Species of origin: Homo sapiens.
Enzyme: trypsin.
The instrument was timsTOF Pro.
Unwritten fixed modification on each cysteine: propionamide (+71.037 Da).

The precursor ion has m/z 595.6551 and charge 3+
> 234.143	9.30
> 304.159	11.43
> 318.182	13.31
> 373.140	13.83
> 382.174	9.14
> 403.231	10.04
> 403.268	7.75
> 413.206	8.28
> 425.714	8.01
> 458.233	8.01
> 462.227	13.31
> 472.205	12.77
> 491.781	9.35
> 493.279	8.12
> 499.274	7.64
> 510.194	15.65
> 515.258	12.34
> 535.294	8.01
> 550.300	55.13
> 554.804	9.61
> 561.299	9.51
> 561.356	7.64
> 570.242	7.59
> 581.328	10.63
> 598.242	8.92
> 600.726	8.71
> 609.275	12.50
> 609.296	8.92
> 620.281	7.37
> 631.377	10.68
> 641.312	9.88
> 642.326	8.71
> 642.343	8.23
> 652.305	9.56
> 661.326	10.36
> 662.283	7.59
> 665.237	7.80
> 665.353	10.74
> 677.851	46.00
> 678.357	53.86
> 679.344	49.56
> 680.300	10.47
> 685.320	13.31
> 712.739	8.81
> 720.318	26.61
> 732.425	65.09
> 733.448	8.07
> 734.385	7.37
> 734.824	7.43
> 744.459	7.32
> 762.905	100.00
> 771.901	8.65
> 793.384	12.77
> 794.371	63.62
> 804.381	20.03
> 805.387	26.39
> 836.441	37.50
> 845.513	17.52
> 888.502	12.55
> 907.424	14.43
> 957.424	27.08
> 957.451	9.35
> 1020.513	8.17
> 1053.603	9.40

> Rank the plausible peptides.
IFGIADDAHIGNLLTSK (prob. 0.99)

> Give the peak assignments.
234.143 y2, 318.182 b3, 491.781 y9++, 561.356 y5, 642.326 y12++, 677.851 y13++, 678.357 y13++ 13C, 732.425 y7, 734.385 y14++, 762.905 y15++, 836.441 y16++, 845.513 y8, 1053.603 y10

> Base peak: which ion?
For m/z 762.905, the assignment is y15++: the last 15 residues (GIADDAHIGNLLTSK), charge 2+.

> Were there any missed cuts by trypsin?
Zero missed sites.

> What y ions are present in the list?
y2, y5, y7, y8, y9, y10, y12, y13, y14, y15 and y16.

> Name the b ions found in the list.
b3.